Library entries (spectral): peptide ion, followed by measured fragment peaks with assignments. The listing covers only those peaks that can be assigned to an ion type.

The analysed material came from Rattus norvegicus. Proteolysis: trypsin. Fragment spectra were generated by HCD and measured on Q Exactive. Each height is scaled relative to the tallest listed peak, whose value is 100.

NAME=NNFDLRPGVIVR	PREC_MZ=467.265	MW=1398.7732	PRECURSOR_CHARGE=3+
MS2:
- ion 175.119: 15 (y(1))
- ion 201.123: 7 (internal DL-CO)
- ion 212.066: 10 (b(2)-NH3)
- ion 229.093: 6 (b(2))
- ion 229.117: 7 (internal DL)
- ion 257.160: 3 (y(2)-NH3)
- ion 270.192: 5 (internal LR)
- ion 274.187: 5 (y(2))
- ion 320.710: 6 (y(6)++)
- ion 387.270: 10 (y(3))
- ion 398.758: 12 (y(7)++)
- ion 455.302: 100 (y(8)++)
- ion 512.815: 44 (y(9)++)
- ion 543.357: 7 (y(5))
- ion 586.346: 40 (y(10)++)
- ion 634.860: 11 (y(11)-NH3++)
- ion 640.419: 36 (y(6))
- ion 643.372: 18 (y(11)++)
END
Posterior probability: 99%

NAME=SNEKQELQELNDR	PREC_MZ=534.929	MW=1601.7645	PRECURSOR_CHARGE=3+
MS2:
- ion 175.119: 47 (y(1))
- ion 185.055: 8 (b(2)-NH3)
- ion 202.082: 21 (b(2))
- ion 230.077: 5 (internal ND)
- ion 240.096: 8 (internal QE-H2O)
- ion 240.133: 11 (internal EK-H2O)
- ion 242.149: 5 (internal LQ)
- ion 258.108: 12 (internal QE)
- ion 258.145: 5 (internal EK)
- ion 273.119: 7 (y(2)-NH3)
- ion 290.144: 10 (y(2))
- ion 331.122: 10 (b(3))
- ion 371.191: 6 (internal QEL)
- ion 378.684: 15 (y(6)-H2O++)
- ion 386.202: 8 (internal EKQ)
- ion 387.161: 11 (y(3)-NH3)
- ion 404.188: 42 (y(3))
- ion 459.217: 5 (b(4))
- ion 500.244: 5 (y(4)-NH3)
- ion 517.272: 71 (y(4))
- ion 570.250: 14 (b(5)-NH3)
- ion 587.276: 16 (b(5))
- ion 628.307: 18 (y(5)-H2O)
- ion 629.293: 9 (y(5)-NH3)
- ion 636.827: 5 (y(10)++)
- ion 646.313: 100 (y(5))
- ion 698.312: 6 (b(6)-H2O)
- ion 699.292: 21 (b(6)-NH3)
- ion 716.318: 52 (b(6))
- ion 756.359: 11 (y(6)-H2O)
- ion 757.346: 46 (y(6)-NH3)
- ion 774.372: 66 (y(6))
- ion 829.401: 12 (b(7))
- ion 887.453: 8 (y(7))
- ion 1016.495: 9 (y(8))
- ion 1127.518: 6 (y(9)-NH3)
- ion 1144.556: 8 (y(9))
END
Posterior probability: 99%

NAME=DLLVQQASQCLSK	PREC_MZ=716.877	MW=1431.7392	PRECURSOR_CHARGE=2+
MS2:
- ion 147.113: 7 (y(1))
- ion 185.165: 13 (internal LV-CO)
- ion 200.139: 8 (internal VQ-CO)
- ion 201.123: 61 (a(2))
- ion 213.160: 6 (internal LV)
- ion 228.134: 16 (internal VQ)
- ion 229.118: 100 (b(2))
- ion 234.144: 12 (y(2))
- ion 257.123: 3 (internal QQ)
- ion 342.202: 63 (b(3))
- ion 347.228: 8 (y(3))
- ion 356.192: 3 (internal VQQ)
- ion 415.193: 3 (internal QQAS)
- ion 441.270: 9 (b(4))
- ion 450.238: 15 (y(4))
- ion 487.739: 15 (y(9)-H2O++)
- ion 578.296: 8 (y(5))
- ion 665.327: 30 (y(6))
- ion 736.366: 34 (y(7))
- ion 846.405: 8 (y(8)-H2O)
- ion 847.395: 17 (y(8)-NH3)
- ion 864.424: 32 (y(8))
- ion 974.472: 11 (y(9)-H2O)
- ion 975.457: 43 (y(9)-NH3)
- ion 992.482: 44 (y(9))
- ion 1074.517: 6 (y(10)-NH3)
- ion 1091.552: 39 (y(10))
END
Posterior probability: 99%

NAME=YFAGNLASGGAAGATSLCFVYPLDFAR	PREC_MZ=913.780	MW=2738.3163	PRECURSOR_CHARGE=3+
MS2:
- ion 173.128: 7 (internal SL-CO)
- ion 175.119: 11 (y(1))
- ion 201.123: 8 (internal SL)
- ion 283.143: 20 (a(2))
- ion 304.133: 6 (internal SLC)
- ion 311.139: 14 (b(2))
- ion 326.172: 8 (internal PLD)
- ion 359.697: 7 (y(6)++)
- ion 393.223: 27 (y(3))
- ion 508.259: 6 (y(4))
- ion 536.212: 6 (b(5)-NH3)
- ion 649.300: 8 (b(6)-NH3)
- ion 666.322: 8 (b(6))
- ion 701.361: 7 (y(6)-NH3)
- ion 718.388: 84 (y(6))
- ion 720.341: 8 (b(7)-NH3)
- ion 737.359: 8 (b(7))
- ion 864.419: 5 (y(7)-NH3)
- ion 881.451: 100 (y(7))
- ion 938.449: 5 (b(10))
- ion 980.519: 34 (y(8))
- ion 992.462: 6 (b(11)-NH3)
- ion 1009.477: 8 (b(11))
- ion 1063.497: 5 (b(12)-NH3)
- ion 1080.507: 7 (b(12))
- ion 1127.587: 29 (y(9))
- ion 1137.534: 7 (b(13))
- ion 1208.559: 6 (b(14))
- ion 1230.598: 46 (y(10))
- ion 1343.684: 10 (y(11))
- ion 1378.640: 5 (b(16)-H2O)
- ion 1379.642: 5 (b(16)-NH3)
- ion 1430.724: 7 (y(12))
- ion 1531.758: 4 (y(13))
END
Posterior probability: 99%

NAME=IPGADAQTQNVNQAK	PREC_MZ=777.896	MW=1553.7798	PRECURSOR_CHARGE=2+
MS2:
- ion 147.113: 10 (y(1))
- ion 155.081: 22 (internal PG)
- ion 201.122: 5 (y(2)-NH3)
- ion 218.149: 21 (y(2))
- ion 226.118: 23 (internal PGA)
- ion 268.164: 5 (b(3))
- ion 341.145: 42 (internal PGAD)
- ion 346.208: 8 (y(3))
- ion 412.180: 22 (internal PGADA)
- ion 429.209: 5 (internal AQTQ)
- ion 454.233: 6 (b(5))
- ion 460.250: 25 (y(4))
- ion 540.243: 18 (internal PGADAQ)
- ion 542.296: 6 (y(5)-NH3)
- ion 559.312: 6 (y(5))
- ion 653.325: 7 (b(7))
- ion 673.357: 25 (y(6))
- ion 712.342: 18 (y(14)-H2O++)
- ion 712.841: 27 (y(14)-NH3++)
- ion 721.354: 100 (y(14)++)
- ion 737.345: 8 (b(8)-NH3)
- ion 784.384: 6 (y(7)-NH3)
- ion 885.434: 7 (y(8)-NH3)
- ion 902.467: 40 (y(8))
- ion 1030.515: 18 (y(9))
- ion 1101.563: 26 (y(10))
- ion 1216.585: 19 (y(11))
- ion 1344.645: 36 (y(13))
END
Posterior probability: 99%